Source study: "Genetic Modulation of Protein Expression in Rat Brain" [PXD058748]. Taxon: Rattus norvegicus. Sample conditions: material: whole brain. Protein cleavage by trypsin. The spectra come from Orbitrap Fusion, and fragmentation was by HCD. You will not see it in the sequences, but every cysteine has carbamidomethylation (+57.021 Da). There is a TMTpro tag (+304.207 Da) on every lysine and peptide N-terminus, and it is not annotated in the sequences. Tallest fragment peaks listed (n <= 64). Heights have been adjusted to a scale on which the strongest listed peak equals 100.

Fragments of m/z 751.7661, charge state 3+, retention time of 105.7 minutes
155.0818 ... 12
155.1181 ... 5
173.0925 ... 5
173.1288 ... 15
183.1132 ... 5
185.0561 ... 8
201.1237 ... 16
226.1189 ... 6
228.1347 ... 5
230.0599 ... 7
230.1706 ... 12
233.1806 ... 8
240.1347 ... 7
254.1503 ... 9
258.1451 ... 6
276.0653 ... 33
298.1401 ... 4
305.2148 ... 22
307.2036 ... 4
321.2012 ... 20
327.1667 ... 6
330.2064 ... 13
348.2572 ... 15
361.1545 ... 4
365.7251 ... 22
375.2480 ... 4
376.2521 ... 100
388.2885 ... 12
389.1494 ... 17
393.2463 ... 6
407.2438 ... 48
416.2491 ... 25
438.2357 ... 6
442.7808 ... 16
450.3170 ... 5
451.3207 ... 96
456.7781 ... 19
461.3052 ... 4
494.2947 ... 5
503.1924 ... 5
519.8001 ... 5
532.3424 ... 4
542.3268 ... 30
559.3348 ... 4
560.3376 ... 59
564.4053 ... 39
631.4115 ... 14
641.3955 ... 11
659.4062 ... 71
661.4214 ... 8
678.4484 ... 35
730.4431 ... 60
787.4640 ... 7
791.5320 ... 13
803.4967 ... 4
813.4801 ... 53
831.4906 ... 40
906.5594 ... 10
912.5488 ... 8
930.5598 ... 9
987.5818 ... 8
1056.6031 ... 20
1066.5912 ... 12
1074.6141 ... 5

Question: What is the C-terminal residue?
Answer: Residue: lysine (K).

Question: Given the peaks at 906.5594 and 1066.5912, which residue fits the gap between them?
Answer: The gap comes to 160.0318. The residue that fits is cysteine (C) with carbamidomethylation, residue mass 160.0306.

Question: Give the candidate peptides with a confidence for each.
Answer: APSVATVGSICDLNLK
Conf.: 0.99
Competing matches: none in contention

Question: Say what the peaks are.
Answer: 376.2521 = b1, 451.3207 = y1, 659.4062 = b4, 730.4431 = b5, 560.3376 = b3, 813.4801 = b6-H2O, 831.4906 = b6, 564.4053 = y2, 678.4484 = y3, 276.0653 = internal CD, 542.3268 = b3-H2O, 305.2148 = intact tag, 1056.6031 = b9-H2O, 389.1494 = internal ICD, 201.1237 = internal TV, 173.1288 = internal TV-CO, 348.2572 = a1, 631.4115 = a4, 791.5320 = y4, 1066.5912 = y6, 155.0818 = internal AT-H2O, 641.3955 = b4-H2O, 906.5594 = y5, 930.5598 = b7, 661.4214 = y3-NH3, 987.5818 = b8, 912.5488 = b7-H2O, 240.1347 = internal SVA-H2O, 258.1451 = internal SVA, 1074.6141 = b9, 183.1132 = internal TV-H2O, 173.0925 = internal AT, 228.1347 = internal LN, 503.1924 = internal CDLN, 532.3424 = a3, 361.1545 = internal SIC, 803.4967 = a6